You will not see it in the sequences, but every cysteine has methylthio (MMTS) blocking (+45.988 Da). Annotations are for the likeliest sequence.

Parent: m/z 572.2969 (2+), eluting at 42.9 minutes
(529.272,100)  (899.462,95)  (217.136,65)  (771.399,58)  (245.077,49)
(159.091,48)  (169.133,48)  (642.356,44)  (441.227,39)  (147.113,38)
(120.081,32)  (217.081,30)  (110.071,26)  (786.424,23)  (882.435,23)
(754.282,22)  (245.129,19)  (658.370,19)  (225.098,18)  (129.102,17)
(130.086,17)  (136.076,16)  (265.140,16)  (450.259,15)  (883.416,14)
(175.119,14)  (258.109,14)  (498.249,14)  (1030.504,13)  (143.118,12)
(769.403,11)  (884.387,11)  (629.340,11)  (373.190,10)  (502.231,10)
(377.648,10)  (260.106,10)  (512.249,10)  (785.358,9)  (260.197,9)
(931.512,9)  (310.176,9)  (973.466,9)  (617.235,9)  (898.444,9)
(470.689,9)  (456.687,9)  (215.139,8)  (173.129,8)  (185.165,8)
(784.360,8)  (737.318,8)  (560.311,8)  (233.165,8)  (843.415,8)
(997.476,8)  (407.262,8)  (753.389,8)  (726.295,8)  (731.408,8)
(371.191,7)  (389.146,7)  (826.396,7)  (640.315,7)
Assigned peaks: {"y1": 147.113, "y2": 260.197, "y3": 407.262, "y5": 658.370, "y6": 786.424, "y7++": 450.259, "b2": 245.077, "b6": 737.318, "b7": 884.387, "b8": 997.476, "y1-H2O": 129.102, "y1-NH3": 130.086, "y6-NH3": 769.403, "a2": 217.081, "int. ELQ": 371.191, "imm H": 110.071, "imm F": 120.081}
Top candidate: DELQNHFIK (very high)
Modifications: none
Monoisotopic mass: 1142.5720 Da
Explained intensity: 26%
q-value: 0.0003
Observed mass: 1142.579 Da
Residues the ladder does not order: D1-E2, N5-H6

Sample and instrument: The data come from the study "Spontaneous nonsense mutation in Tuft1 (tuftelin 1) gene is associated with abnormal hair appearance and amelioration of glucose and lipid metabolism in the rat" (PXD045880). The sample was taken from Rattus norvegicus. Experimental condition: strain: BXH6 recombinant inbred; material: liver; genotype: Tuft1 nonsense mutant. For digestion, trypsin was used. Instrument: Orbitrap Exploris 480 (fragmentation by HCD).